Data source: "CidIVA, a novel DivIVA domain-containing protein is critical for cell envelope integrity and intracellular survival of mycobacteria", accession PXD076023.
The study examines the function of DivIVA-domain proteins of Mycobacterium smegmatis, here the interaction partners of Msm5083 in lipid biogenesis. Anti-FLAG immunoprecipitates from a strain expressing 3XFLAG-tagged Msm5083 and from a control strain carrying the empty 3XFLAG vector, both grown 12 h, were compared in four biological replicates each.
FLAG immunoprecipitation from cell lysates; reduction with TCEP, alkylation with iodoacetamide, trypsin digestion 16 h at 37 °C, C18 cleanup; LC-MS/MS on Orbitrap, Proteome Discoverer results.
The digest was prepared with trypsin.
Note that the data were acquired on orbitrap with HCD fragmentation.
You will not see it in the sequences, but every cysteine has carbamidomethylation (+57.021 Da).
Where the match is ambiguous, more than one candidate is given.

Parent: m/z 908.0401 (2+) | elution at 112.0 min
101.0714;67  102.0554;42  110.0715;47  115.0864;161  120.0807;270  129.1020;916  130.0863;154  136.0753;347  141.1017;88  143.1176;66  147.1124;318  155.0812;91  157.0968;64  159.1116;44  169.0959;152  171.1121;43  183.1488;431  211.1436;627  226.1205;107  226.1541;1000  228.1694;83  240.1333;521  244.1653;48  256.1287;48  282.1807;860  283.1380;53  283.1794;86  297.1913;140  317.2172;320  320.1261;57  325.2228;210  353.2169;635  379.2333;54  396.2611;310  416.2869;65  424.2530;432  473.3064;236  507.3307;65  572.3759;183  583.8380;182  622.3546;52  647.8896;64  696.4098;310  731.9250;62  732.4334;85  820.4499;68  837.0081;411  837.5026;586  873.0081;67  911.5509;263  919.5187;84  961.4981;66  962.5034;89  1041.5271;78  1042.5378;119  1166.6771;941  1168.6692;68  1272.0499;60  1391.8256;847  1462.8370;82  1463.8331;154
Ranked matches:
1. AAPLAPKPGTPLQ[Deamidated]VGVGLK [good]
Modified residues: deamidation on Q13
Formula: C84H143N21O23
Calculated monoisotopic mass: 1814.0666 Da
Error: -0.5 ppm
Share of listed intensity explained: 85%
Backbone bonds with an ion: 12 of 18
Observed mass: 1814.066 Da
Ion assignments:
101.0714;67[none]  102.0554;42[none]  110.0715;47[none]  115.0864;161[a_2]  120.0807;270[none]  129.1020;916[y_1-H2O]  130.0863;154[y_1-NH3]  136.0753;347[none]  141.1017;88[int AP-CO]  143.1176;66[int GL-CO]  147.1124;318[y_1]  155.0812;91[int PG]  157.0968;64[int VG]  159.1116;44[none]  169.0959;152[int AP]  171.1121;43[int GL]  183.1488;431[int PL-CO]  211.1436;627[int PL]  226.1205;107[none]  226.1541;1000[int PK]  228.1694;83[none]  240.1333;521[b_3]  244.1653;48[none]  256.1287;48[int PGT]  282.1807;860[int APL]  283.1380;53[none]  283.1794;86[none]  297.1913;140[int APK]  317.2172;320[y_3]  320.1261;57[none]  325.2228;210[a_4]  353.2169;635[b_4]  379.2333;54[int PLAP]  396.2611;310[a_5]  416.2869;65[y_4]  424.2530;432[b_5]  473.3064;236[y_5]  507.3307;65[int PLAPK]  572.3759;183[y_6]  583.8380;182[y_12++]  622.3546;52[b_13++]  647.8896;64[y_13++]  696.4098;310[y_14++]  731.9250;62[y_15++]  732.4334;85[y_15++ isotope]  820.4499;68[none]  837.0081;411[y_17++]  837.5026;586[y_17++ isotope]  873.0081;67[none]  911.5509;263[y_9]  919.5187;84[none]  961.4981;66[none]  962.5034;89[none]  1041.5271;78[none]  1042.5378;119[none]  1166.6771;941[y_12]  1168.6692;68[none]  1272.0499;60[none]  1391.8256;847[y_14]  1462.8370;82[y_15]  1463.8331;154[none]